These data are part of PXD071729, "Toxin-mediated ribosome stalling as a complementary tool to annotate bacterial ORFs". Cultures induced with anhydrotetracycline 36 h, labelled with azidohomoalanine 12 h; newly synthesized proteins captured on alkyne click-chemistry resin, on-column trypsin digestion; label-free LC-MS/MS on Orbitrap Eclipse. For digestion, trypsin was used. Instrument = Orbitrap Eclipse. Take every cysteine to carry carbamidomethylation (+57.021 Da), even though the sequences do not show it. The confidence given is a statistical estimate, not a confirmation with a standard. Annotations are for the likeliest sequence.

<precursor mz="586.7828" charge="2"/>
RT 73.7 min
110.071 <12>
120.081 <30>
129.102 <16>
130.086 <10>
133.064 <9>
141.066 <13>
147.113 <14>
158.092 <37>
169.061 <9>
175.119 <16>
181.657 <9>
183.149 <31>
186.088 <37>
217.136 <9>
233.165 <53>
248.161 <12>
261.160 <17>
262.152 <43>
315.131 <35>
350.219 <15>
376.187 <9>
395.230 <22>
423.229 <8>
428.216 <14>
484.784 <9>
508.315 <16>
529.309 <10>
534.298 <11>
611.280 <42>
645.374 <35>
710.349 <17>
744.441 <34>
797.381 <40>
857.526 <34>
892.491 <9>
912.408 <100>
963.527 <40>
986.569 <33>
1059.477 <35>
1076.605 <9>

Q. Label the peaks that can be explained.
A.
* 175.119 = y1 +R
* 262.152 = y2 +S
* 611.280 = y5 +SFD
* 710.349 = y6 +V
* 797.381 = y7 +S
* 912.408 = y8 +D
* 1059.477 = y9 +F
* 261.160 = b2 +IF
* 376.187 = b3 +D
* 158.092 = y1-17
* 233.165 = a2
* 120.081 = immonium F

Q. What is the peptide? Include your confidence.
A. IFDSVSFDSR
Assignment confidence: almost certain